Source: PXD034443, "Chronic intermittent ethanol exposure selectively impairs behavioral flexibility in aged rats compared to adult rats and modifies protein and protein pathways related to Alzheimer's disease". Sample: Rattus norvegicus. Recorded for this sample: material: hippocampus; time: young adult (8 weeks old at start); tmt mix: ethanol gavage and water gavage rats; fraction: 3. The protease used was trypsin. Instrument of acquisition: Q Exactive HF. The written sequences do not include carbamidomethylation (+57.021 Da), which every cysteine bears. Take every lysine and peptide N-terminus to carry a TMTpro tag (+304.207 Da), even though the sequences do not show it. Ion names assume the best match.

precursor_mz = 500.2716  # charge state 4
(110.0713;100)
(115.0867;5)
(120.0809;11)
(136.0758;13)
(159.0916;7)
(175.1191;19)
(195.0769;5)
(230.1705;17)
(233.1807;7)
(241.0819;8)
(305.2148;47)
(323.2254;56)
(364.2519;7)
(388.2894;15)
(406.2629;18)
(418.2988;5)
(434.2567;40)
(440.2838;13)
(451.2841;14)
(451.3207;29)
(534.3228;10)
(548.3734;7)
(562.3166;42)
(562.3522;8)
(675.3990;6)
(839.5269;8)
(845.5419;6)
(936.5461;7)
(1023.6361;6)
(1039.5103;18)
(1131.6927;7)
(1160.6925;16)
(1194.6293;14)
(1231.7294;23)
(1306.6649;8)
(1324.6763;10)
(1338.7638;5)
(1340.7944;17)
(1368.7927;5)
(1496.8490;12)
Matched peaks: y(1) at 175.1191, intact tag at 305.2148, a(1) at 406.2629, b(1) at 434.2567, a(2) at 534.3228, b(2) at 562.3166, b(3) at 675.3990, y(5) at 936.5461, y(7) at 1194.6293
First choice: EQLEEEEEAKR
ID confidence: 99%
Competing matches: none
Elemental formula: C72[13C]14H142N18[15N]4O31
Precursor error: +0.5 ppm
Intensity explained: 30%
Bond coverage: 6 of 10
Protein match: Myosin-9 (Myh9, A0A8J8XU90)
Location: 1364-1374
Organism: Rattus norvegicus
Precursor neutral mass: 1997.057 Da